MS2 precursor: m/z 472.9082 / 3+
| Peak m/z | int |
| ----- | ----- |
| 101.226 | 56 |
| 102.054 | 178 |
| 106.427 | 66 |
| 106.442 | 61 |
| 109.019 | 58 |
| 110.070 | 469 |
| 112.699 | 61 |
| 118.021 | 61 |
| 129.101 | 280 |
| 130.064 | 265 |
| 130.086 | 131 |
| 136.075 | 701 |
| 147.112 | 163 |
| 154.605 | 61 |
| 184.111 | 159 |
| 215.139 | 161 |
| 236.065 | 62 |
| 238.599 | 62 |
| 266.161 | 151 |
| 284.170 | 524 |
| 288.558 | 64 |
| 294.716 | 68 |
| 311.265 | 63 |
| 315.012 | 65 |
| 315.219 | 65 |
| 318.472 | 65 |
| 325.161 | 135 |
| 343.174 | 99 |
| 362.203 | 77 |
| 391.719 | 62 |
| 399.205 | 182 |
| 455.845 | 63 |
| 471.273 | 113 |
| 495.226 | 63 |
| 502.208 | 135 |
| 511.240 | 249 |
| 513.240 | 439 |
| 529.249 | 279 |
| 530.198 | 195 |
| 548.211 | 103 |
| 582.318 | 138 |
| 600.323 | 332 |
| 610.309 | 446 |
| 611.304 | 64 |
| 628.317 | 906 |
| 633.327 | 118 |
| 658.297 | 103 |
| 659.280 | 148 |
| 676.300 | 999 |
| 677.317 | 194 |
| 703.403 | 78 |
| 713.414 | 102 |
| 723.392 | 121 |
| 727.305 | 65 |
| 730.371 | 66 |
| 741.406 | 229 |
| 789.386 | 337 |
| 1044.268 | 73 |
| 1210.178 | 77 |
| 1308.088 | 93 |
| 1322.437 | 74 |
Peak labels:
147.11,y1 +K
284.17,y2 +H
513.24,y4 +ND
676.30,y5 +Y
789.39,y6 +I
343.17,b3 +EGR
529.25,b4 +W
628.32,b5 +V
741.41,b6 +I
129.10,y1-H2O
130.09,y1-NH3
266.16,y2-H2O
495.23,y4-H2O
658.30,y5-H2O
659.28,y5-NH3
325.16,b3-H2O
511.24,b4-H2O
610.31,b5-H2O
723.39,b6-H2O
362.20,b6-H2O^2+
102.05,a1
600.32,a5
530.20,int. YNDH
110.07,imm(H)
136.08,imm(Y)
Best hit: EGRWVIYNDHK
P(correct): 99%
Runners-up: n/a
Mods: none
Monoisotopic mass: 1415.6946 Da
Share of listed intensity explained: 70%
Bond coverage: 7 of 10
Measured neutral mass: 1415.703 Da
Residues the ladder does not order: E1-R3, N8-D9

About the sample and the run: The analysed material came from Homo sapiens. Proteins were cut into peptides with trypsin. Fragmentation type: HCD.